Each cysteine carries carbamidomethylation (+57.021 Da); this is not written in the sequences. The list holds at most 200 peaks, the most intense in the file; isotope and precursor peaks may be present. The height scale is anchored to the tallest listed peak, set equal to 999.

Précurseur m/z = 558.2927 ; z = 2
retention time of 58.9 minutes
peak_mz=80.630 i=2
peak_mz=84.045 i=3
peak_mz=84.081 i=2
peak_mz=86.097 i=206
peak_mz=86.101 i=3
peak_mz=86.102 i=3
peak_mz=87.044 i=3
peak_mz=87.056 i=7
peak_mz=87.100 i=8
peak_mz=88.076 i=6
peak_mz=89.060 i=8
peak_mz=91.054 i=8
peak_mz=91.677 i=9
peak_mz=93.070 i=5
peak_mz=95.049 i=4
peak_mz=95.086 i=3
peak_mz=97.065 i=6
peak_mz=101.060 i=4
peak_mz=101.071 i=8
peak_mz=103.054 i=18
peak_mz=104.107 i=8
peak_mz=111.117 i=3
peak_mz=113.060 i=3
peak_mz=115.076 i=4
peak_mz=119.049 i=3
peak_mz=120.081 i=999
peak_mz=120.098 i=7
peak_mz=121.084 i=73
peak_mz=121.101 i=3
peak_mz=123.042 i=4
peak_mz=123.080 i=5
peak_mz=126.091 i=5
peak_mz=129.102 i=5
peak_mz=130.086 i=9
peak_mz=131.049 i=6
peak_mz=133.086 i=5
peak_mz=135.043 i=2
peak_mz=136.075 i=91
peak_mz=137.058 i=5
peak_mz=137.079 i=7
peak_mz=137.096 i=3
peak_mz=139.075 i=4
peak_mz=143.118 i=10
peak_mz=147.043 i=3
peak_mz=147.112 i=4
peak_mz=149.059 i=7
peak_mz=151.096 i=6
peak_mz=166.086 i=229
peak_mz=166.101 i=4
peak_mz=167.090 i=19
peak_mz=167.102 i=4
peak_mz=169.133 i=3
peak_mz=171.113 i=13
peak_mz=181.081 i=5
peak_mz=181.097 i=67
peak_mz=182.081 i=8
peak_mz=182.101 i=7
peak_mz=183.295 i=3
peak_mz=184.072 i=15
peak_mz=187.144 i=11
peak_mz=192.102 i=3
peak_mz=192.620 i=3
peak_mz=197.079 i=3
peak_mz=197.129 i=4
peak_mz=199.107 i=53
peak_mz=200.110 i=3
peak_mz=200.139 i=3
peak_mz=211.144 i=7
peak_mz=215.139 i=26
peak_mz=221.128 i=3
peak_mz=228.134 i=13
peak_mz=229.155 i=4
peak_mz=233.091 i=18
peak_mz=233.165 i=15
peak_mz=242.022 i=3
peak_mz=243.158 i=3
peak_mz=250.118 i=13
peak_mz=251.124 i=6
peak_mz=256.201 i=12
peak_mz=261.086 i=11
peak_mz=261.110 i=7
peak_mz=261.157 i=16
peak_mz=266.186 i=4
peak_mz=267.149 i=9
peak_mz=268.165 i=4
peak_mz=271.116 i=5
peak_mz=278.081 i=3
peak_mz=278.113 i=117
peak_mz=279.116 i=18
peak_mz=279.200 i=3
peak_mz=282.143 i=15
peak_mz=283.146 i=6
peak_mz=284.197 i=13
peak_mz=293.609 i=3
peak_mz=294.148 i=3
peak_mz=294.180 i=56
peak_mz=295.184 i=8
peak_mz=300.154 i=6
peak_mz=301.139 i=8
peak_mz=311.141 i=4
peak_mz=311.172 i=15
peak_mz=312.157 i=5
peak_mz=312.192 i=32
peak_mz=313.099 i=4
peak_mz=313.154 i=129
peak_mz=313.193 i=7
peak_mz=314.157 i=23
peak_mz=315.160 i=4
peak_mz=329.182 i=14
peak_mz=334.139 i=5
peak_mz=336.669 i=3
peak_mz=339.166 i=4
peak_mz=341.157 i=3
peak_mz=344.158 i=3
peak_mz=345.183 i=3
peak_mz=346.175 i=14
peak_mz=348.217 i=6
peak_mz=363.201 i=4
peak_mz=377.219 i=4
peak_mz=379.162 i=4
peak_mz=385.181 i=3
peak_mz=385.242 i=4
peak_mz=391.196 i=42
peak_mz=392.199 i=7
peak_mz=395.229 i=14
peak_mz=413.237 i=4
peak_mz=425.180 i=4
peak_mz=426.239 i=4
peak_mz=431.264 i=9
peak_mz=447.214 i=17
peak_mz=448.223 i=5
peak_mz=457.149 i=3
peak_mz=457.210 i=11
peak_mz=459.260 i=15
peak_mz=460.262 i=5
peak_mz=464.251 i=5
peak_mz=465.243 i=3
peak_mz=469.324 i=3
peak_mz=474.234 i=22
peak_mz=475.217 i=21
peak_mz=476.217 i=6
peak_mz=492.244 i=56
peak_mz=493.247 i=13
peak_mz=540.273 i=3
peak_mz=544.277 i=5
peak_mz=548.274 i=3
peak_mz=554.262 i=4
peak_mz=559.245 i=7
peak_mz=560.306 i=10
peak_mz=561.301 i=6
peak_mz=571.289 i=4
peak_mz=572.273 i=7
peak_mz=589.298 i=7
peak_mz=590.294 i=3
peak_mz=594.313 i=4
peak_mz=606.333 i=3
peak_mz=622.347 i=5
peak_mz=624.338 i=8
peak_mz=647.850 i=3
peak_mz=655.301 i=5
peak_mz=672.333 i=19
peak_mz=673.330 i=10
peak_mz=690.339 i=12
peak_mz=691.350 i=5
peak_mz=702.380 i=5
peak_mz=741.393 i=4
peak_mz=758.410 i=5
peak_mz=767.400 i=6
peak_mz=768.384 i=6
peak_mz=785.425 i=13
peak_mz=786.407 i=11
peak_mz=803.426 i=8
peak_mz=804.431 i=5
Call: YNLTPTIFF
Certainty: 99%
PTMs: none
Theoretical neutral mass: 1114.5699 Da
Mass error: +0.9 ppm
Intensity explained: 81%
Termini: one end was not made by the enzyme
Marked peaks:
ion	m/z
Imm-F	120.081
y1	166.086
Imm-L/I	86.097
y2	313.154
b2	278.113
Imm-Y	136.075
Imm-F iso1	121.084
internal-TP-H2O	181.097
b4	492.244
internal-LTP-H2O	294.180
internal-TP	199.107
b3	391.196
internal-LTP	312.192
internal-LT	215.139
y2 iso1	314.157
b4-H2O	474.234
b4-NH3	475.217
y1 iso1	167.090
b6-H2O	672.333
b2 iso1	279.116
internal-IF	261.157
internal-NLT-H2O	311.172
internal-TPT-H2O	282.143
internal-IF-CO	233.165
internal-PTIF	459.260
internal-NLT	329.182
internal-NL	228.134
internal-TP-CO	171.113
b4 iso1	493.247
a2	250.118
b6	690.339
internal-LT-CO	187.144
b2-NH3	261.086
b7-NH3	786.407
b6-H2O iso1	673.330
y5	624.338
internal-LTP-H2O iso1	295.184
b7	803.426
internal-TP-H2O iso1	182.101
b5	589.298
Imm-N	87.056
b3 iso1	392.199
internal-LTP iso1	313.193
Imm-Y iso1	137.079
b5-NH3	572.273
a5	561.301
internal-TPT-H2O iso1	283.146
b4-NH3 iso1	476.217
internal-TPT	300.154
b7 iso1	804.431
a4	464.251
internal-PTIF iso1	460.262
internal-LTPT	413.237
b5-H2O	571.289
y2 iso2	315.160
internal-LT-H2O	197.129
a3	363.201
y3	426.239
y5-H2O	606.333
internal-TP iso1	200.110
internal-NL-CO	200.139

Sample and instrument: Protease: trypsin. MS2 fragmentation method: HCD.